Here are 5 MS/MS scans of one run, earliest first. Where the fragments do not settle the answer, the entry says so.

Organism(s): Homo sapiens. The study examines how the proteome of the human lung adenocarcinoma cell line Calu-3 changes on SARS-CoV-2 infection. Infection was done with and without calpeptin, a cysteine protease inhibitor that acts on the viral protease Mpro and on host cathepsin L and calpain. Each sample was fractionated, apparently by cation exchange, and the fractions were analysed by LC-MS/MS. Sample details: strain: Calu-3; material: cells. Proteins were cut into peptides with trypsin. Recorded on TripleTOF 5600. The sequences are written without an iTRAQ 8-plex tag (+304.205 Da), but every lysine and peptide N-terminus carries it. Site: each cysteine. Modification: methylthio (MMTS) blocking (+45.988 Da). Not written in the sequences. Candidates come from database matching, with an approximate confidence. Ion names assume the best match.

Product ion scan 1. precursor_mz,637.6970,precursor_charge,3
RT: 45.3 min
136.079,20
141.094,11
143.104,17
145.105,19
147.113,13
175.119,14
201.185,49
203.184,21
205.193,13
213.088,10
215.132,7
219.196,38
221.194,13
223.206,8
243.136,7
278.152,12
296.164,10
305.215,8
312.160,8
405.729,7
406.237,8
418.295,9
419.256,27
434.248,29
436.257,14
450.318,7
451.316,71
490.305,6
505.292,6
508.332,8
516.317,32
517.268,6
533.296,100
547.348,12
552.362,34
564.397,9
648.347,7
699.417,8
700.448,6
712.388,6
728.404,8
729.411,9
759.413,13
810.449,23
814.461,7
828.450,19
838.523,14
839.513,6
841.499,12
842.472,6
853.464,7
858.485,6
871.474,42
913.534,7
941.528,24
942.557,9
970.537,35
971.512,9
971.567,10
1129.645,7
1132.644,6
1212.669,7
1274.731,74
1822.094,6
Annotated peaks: 451.316 is y1 +K | 552.362 is y2 +T | 814.461 is y4 +DF | 871.474 is y5 +G | 970.537 is y6 +V | 419.256 is b1 +N | 533.296 is b2 +N | 828.450 is b5 +PPT | 941.528 is b6 +L | 1212.669 is b9 +VGD | 853.464 is y5-H2O | 810.449 is b5-H2O | 913.534 is a6
Top candidate: NNPPTLVGDFTK
Match confidence: 99%
Other candidates: none close
Theoretical neutral mass: 1910.0723 Da
Share of listed intensity explained: 37%
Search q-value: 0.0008

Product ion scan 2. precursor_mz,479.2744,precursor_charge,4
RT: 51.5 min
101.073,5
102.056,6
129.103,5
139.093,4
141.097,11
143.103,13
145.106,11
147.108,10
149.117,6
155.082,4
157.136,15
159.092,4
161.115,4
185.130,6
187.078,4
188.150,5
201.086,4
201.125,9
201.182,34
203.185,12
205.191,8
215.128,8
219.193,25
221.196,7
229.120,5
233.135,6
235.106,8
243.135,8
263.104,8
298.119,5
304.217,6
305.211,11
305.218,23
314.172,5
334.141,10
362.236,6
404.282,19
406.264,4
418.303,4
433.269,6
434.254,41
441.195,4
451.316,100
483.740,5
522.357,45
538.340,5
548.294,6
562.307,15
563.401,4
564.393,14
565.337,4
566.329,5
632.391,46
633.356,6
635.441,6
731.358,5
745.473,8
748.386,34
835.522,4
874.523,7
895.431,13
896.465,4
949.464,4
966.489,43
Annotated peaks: 451.316 is y1 +K | 522.357 is y2 +A | 635.441 is y3 +L | 835.522 is y5 +EA | 434.254 is b1 +E | 562.307 is b2 +Q | 633.356 is b3 +A | 748.386 is b4 +D | 895.431 is b5 +F | 966.489 is b6 +A | 731.358 is b4-NH3 | 949.464 is b6-NH3 | 406.264 is a1 | 157.136 is int. AL-CO | 185.130 is int. AL | 201.086 is int. EA | 243.135 is int. LE | 263.104 is int. DF | 314.172 is int. ALE | 334.141 is int. ADF | 102.056 is imm(E) | 305.211 is tag ion
Top candidate: EQADFALEALAK
Match confidence: 50%
Other candidates: EQADFAIEALAK 50%
The sequence fits with Ile and with Leu.

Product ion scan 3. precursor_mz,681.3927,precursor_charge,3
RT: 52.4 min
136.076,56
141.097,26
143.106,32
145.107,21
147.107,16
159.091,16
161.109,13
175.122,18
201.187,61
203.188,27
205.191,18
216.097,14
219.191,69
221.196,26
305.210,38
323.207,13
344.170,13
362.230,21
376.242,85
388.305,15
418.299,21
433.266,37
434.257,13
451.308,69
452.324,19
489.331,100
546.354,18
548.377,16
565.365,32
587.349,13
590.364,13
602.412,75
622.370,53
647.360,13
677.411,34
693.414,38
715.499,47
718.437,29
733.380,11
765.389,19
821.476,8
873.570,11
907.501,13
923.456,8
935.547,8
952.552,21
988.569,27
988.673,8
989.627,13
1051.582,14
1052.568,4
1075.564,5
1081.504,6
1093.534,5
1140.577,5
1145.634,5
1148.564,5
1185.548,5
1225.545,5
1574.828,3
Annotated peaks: 677.411 is y3 +PEK | 489.331 is b2 +AI | 546.354 is b3 +G | 718.437 is b5 +TA | 1574.828 is b13-NH3 | 136.076 is imm(Y) | 305.210 is tag ion
Top candidate: AIGTAYAVLSNPEK
Match confidence: 70%
Other candidates: none close

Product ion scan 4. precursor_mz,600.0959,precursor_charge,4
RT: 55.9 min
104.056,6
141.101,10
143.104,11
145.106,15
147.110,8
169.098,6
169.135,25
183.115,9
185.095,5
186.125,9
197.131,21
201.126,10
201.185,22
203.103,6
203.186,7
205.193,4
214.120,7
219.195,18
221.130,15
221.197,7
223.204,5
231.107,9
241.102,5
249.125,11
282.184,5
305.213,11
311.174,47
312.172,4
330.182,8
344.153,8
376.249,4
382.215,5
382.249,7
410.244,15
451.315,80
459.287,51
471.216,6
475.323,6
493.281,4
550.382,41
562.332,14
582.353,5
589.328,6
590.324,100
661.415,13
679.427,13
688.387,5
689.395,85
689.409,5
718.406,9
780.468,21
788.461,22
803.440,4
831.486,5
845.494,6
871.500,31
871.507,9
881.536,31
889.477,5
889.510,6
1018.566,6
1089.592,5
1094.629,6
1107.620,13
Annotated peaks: 451.315 is y1 +K | 550.382 is y2 +V | 679.427 is y3 +E | 780.468 is y4 +T | 881.536 is y5 +T | 1094.629 is y7 +NV | 459.287 is b2 +PG | 590.324 is b3 +M | 689.395 is b4 +V | 788.461 is b5 +V | 889.510 is b6 +T | 1107.620 is b8 +FA | 661.415 is y3-H2O | 871.500 is b6-H2O | 1018.566 is b7-H2O | 1089.592 is b8-H2O | 562.332 is a3 | 141.101 is int. AP-CO | 169.098 is int. AP | 203.103 is int. TT | 214.120 is int. VN | 221.130 is int. TF-CO | 249.125 is int. TF | 330.182 is int. MVV | 305.213 is tag ion
Top candidate: PGMVVTFAPVNVTTEVK
Match confidence: 90%
Other candidates: none close
Theoretical neutral mass: 2396.3599 Da
Share of listed intensity explained: 63%

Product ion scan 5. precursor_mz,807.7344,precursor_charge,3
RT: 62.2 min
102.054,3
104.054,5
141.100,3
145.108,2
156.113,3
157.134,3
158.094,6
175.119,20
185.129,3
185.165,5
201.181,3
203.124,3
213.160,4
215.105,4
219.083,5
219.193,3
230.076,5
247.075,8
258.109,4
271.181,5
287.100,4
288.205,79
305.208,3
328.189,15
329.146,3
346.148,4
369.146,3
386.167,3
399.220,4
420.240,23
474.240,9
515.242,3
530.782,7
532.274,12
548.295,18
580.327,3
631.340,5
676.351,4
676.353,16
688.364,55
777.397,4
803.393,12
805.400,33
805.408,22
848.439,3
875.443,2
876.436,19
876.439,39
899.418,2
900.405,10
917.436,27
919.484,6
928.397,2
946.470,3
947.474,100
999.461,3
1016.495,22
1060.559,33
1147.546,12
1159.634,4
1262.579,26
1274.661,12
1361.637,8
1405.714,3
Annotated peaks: 175.119 is y1 +R | 288.205 is y2 +L | 532.274 is y4 +ED | 631.340 is y5 +V | 688.364 is y6 +G | 803.393 is y7 +D | 917.436 is y8 +N | 1016.495 is y9 +V | 1147.546 is y10 +M | 1262.579 is y11 +D | 1361.637 is y12 +V | 420.240 is b1 +D | 548.295 is b2 +Q | 676.353 is b3 +Q | 805.400 is b4 +E | 876.436 is b5 +A | 947.474 is b6 +A | 1060.559 is b7 +L | 1159.634 is b8 +V | 1274.661 is b9 +D | 1405.714 is b10 +M | 158.094 is y1-NH3 | 271.181 is y2-NH3 | 515.242 is y4-NH3 | 899.418 is y8-H2O | 900.405 is y8-NH3 | 999.461 is y9-NH3 | 848.439 is a5 | 919.484 is a6 | 157.134 is int. AL-CO | 185.129 is int. AL | 185.165 is int. LV-CO | 213.160 is int. LV | 215.105 is int. VD | 230.076 is int. ND | 247.075 is int. DM | 258.109 is int. QE | 287.100 is int. NDG | 328.189 is int. LVD | 329.146 is int. QEA | 386.167 is int. QQE | 102.054 is imm(E) | 104.054 is imm(M)
Top candidate: DQQEAALVDMVNDGVEDLR
Match confidence: 99%
Other candidates: none close
Theoretical neutral mass: 2420.1796 Da
Share of listed intensity explained: 83%
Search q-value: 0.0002